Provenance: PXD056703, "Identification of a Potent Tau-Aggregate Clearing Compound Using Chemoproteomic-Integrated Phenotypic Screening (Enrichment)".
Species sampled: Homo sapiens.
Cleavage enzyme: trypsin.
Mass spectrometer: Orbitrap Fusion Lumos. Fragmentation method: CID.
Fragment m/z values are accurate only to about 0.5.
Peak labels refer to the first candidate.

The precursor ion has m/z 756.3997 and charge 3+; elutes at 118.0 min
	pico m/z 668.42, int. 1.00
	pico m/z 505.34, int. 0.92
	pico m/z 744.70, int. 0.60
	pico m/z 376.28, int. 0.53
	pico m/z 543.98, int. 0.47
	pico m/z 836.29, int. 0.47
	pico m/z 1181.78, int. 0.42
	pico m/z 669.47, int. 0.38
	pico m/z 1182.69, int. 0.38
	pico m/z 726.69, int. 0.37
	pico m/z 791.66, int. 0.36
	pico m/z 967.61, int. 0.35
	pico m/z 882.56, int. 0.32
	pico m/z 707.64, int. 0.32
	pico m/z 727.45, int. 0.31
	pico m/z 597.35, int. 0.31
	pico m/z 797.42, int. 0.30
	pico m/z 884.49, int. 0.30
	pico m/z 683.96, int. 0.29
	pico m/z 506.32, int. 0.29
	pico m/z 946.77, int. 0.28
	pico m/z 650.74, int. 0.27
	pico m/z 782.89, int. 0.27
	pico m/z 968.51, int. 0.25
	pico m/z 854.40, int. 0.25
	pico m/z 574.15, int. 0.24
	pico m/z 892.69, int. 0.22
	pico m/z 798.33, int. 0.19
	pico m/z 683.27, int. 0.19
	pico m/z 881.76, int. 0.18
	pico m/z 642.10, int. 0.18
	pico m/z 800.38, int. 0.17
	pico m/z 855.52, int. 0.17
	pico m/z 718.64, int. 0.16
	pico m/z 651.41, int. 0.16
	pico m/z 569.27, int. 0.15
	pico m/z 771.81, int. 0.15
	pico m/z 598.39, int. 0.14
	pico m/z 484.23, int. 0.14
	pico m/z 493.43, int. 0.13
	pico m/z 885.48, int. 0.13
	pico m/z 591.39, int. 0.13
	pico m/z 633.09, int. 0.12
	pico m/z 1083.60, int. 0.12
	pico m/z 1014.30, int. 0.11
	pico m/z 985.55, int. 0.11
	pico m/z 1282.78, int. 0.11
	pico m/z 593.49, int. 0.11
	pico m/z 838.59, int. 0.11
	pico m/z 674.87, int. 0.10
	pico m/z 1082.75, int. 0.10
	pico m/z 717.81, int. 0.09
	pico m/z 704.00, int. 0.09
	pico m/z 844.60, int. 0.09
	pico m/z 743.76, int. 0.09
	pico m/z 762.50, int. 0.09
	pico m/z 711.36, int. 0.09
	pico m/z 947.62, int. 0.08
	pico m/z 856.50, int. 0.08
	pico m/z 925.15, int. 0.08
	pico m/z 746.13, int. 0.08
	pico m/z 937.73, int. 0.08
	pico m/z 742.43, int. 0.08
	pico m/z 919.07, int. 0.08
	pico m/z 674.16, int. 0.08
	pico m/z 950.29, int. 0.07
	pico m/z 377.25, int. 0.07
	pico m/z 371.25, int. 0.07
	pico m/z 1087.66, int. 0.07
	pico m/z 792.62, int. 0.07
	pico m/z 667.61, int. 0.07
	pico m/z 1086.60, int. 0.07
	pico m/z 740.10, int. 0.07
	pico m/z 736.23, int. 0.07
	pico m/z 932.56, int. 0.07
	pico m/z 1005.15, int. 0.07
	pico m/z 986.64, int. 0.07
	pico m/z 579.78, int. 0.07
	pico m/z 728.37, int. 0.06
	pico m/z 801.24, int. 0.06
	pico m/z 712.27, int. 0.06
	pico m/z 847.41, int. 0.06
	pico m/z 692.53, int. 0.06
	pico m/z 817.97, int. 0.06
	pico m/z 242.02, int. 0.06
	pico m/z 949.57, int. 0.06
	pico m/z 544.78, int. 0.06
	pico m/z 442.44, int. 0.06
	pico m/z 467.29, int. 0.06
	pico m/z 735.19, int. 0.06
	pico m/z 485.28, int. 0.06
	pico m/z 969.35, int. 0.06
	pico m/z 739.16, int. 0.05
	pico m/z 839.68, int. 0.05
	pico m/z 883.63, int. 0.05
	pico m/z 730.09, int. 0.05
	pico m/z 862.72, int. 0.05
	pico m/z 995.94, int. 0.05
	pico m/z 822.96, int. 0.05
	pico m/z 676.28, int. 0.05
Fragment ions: y1 at 376.28 | y2 at 505.34 | y3 at 668.42 | y4 at 797.42 | y5 at 884.49 | y6 at 985.55 | y6++ at 493.43 | y7 at 1086.60 | y7++ at 543.98 | y8++ at 593.49 | y9++ at 650.74 | y10++ at 707.64 | y11++ at 771.81 | y12++ at 836.29 | y13++ at 892.69 | b3 at 371.25 | b5 at 597.35 | b7 at 854.40 | b8 at 967.61 | b10 at 1181.78 | b10++ at 591.39 | b11 at 1282.78 | b12++ at 692.53 | b14++ at 800.38 | b16++ at 946.77 | y11-H2O++ at 762.50 | b4-NH3 at 467.29 | b11-H2O++ at 633.09 | b14-H2O++ at 791.66 | b4 or b8++ at 484.23 | y1 isotope at 377.25 | y2 isotope at 506.32 | b5 isotope at 598.39 | y3 isotope at 669.47 | y4 isotope at 798.33 | b7 isotope at 855.52 | y5 isotope at 885.48 | y6 isotope at 986.64 | b10 isotope at 1182.69
First choice: IQEIIEQLDVTTSEYEK[TMT6plex]
Posterior probability: 99%
Chemical formula: C97[13C]4H164N21[15N]O36
Mass error: -0.5 ppm
Explained intensity: 59%
Backbone bonds with an ion: 14 of 16
Source protein: 60 kDa heat shock protein, mitochondrial (HSPD1, P10809)
Location: 371-387
Precursor neutral mass: 2266.177 Da